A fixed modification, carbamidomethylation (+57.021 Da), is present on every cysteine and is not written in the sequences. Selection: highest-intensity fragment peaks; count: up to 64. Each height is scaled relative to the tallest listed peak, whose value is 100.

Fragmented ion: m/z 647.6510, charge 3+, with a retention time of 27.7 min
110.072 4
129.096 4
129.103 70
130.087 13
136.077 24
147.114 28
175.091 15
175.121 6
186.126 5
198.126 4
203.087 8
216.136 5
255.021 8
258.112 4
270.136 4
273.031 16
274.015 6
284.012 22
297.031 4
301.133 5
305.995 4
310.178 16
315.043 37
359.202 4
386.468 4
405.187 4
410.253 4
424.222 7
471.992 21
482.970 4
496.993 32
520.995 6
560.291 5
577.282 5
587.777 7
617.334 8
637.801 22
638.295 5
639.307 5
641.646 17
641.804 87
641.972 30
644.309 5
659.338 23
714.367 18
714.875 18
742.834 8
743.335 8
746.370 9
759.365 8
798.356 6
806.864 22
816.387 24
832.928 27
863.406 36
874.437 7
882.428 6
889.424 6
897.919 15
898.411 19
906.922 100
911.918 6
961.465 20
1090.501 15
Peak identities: 129.103 is y1-H2O; 130.087 is y1-NH3; 136.077 is imm Y; 147.114 is y1; 198.126 is b2-H2O; 216.136 is b2; 310.178 is y2; 424.222 is y3; 577.282 is y9++; 587.777 is b10++; 641.646 is precursor-H2O+++; 641.804 is y10++; 641.972 is precursor-NH3+++; 659.338 is b6; 742.834 is y12++; 743.335 is y12++ M+1; 759.365 is b13++; 798.356 is y13-NH3++; 806.864 is y13++; 816.387 is b14++; 863.406 is y14++; 882.428 is y7; 897.919 is b15++; 898.411 is y15-NH3++; 906.922 is y15++
Peptide: KSIQSDERDDITENYK
Estimated confidence: confident
Could also be: nothing close
Mods: none
Calculated mass: 1939.9123 Da
Bond coverage: 11 of 15
Source protein: Protein-glutamine gamma-glutamyltransferase 5 (TGM5, O43548)
Position in protein: 430-445
Taxon: Homo sapiens
Observed mass: 1939.931 Da
Order taken from the database: S5-D6, R8-D9, I11-E13

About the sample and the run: This one is from Homo sapiens. Fragmentation was done with HCD.